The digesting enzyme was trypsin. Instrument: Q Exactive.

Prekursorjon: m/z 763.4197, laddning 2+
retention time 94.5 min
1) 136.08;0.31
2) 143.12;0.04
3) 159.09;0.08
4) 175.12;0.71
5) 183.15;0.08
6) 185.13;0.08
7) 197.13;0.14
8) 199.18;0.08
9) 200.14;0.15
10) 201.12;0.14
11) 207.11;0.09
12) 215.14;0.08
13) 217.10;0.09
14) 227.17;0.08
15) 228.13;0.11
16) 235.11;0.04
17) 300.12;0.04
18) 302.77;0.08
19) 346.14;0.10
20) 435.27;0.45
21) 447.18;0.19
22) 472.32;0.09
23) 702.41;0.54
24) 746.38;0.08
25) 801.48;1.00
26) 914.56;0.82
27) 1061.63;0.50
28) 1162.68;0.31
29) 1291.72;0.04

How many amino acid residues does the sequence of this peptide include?
It contains 13 residues.

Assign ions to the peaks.
175.12 = y(1) +R, 472.32 = y(4) +ILA, 702.41 = y(6) +TE, 801.48 = y(7) +V, 914.56 = y(8) +I, 1061.63 = y(9) +F, 1162.68 = y(10) +T, 1291.72 = y(11) +E, 235.11 = b(2) +FS, 217.10 = b(2)-H2O, 346.14 = b(3)-H2O, 447.18 = b(4)-H2O, 207.11 = a(2), 185.13 = internal LA, 199.18 = internal IL-CO, 201.12 = internal VT, 227.17 = internal IL

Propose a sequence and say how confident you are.
* FSETFIVTEILAR, very likely, 95%
* FSETFIVTELLAR, long shot, 5%
Leucine and isoleucine cannot be told apart here.

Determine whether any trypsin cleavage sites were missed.
The peptide contains none.

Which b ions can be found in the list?
b2.